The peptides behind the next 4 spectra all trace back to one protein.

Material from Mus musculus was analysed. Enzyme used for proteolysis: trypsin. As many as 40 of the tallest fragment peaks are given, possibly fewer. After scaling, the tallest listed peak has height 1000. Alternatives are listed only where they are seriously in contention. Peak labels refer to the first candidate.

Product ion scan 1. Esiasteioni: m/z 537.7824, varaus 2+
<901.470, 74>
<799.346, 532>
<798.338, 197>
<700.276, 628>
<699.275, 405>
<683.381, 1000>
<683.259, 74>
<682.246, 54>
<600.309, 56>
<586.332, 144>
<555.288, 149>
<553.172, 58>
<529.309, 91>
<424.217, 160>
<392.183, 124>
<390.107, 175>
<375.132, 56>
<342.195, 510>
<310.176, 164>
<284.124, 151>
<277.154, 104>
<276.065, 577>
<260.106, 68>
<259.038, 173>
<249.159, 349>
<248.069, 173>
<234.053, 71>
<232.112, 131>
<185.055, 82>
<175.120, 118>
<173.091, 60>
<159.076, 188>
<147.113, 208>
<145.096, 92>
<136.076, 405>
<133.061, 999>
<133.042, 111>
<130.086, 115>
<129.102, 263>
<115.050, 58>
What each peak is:
ion	m/z
y1	147.113
y4	529.309
y5	586.332
y6	683.381
y6^2	342.195
b2	277.154
b3	392.183
y1-18	129.102
y1-17	130.086
a2	249.159
int GPE	284.124
immonium Y	136.076
Shortlist:
- LYDPGPERK | near certain

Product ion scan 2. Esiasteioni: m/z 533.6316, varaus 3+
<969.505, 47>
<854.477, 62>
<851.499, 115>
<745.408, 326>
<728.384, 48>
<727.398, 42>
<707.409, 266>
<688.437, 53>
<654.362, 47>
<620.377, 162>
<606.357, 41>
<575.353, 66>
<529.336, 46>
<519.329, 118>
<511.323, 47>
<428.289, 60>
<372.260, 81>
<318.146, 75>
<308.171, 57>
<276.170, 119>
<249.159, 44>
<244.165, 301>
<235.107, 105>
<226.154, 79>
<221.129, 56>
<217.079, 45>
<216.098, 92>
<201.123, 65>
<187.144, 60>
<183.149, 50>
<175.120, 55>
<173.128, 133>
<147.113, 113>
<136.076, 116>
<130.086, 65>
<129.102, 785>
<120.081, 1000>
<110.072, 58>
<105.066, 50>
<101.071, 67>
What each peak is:
ion	m/z
y1	147.113
y2	244.165
y3	372.260
y4	519.329
y5	620.377
y6	707.409
y7	854.477
y8	969.505
b4	428.289
b5	529.336
b7	745.408
y1-18	129.102
y1-17	130.086
y2-18	226.154
b5-18	511.323
b7-18	727.398
b7-17	728.384
int SL-28	173.128
int SL	201.123
int FS	235.107
int FK	276.170
immonium F	120.081
Shortlist:
- KVSLTTDFSTFKPK | near certain

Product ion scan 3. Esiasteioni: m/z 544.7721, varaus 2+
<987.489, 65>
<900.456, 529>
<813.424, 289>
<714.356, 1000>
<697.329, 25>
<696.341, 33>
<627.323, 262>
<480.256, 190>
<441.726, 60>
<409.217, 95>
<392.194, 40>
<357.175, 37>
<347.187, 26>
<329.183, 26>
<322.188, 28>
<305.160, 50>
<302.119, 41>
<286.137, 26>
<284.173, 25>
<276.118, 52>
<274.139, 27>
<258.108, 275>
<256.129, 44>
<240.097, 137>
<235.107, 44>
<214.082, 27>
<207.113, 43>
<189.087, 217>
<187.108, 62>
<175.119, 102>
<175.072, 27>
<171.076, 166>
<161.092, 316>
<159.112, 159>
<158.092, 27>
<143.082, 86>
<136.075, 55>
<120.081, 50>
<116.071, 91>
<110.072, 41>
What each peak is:
ion	m/z
y1	175.119
y2	322.188
y3	409.217
y4	480.256
y5	627.323
y6	714.356
y7	813.424
y8	900.456
y9	987.489
b2	189.087
b3	276.118
y1-17	158.092
y2-17	305.160
y3-17	392.194
y6-18	696.341
y6-17	697.329
y8-18^2	441.726
b2-18	171.076
b3-18	258.108
b4-18	357.175
a2	161.092
int SV-28	159.112
int SS	175.072
int SV	187.108
int SF-28	207.113
int SF	235.107
int SSV-18	256.129
int SSV	274.139
immonium F	120.081
Shortlist:
- TSSVSFASFR | near certain

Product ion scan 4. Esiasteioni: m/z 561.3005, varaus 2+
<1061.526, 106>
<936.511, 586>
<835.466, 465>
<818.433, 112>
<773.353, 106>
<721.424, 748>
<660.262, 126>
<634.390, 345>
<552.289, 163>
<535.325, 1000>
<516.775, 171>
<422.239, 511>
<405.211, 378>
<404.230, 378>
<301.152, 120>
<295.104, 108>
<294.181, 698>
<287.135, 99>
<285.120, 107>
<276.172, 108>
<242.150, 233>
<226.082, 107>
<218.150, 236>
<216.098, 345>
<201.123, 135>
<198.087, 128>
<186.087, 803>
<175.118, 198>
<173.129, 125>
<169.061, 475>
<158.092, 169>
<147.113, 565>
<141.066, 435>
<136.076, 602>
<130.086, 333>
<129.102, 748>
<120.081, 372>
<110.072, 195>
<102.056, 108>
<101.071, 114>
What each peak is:
ion	m/z
y1	147.113
y2	294.181
y3	422.239
y4	535.325
y5	634.390
y6	721.424
y7	835.466
y8	936.511
b2	186.087
b3	287.135
y1-18	129.102
y1-17	130.086
y2-18	276.172
y3-18	404.230
y3-17	405.211
y7-17	818.433
y9-18^2	516.775
b2-17	169.061
a2	158.092
int NT-18	198.087
int NT	216.098
int IQ	242.150
int NSV	301.152
immonium Q	101.071
immonium F	120.081
Shortlist:
- ANTNSVIQFK | near certain

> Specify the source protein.
Beta-1,4 N-acetylgalactosaminyltransferase 2 (B4galnt2, Q09199).

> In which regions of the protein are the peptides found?
TSSVSFASFR (2-11), KVSLTTDFSTFKPK (34-47), LYDPGPERK (254-262), ANTNSVIQFK (487-496).

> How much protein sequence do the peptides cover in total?
Coverage 8% (43/510 residues).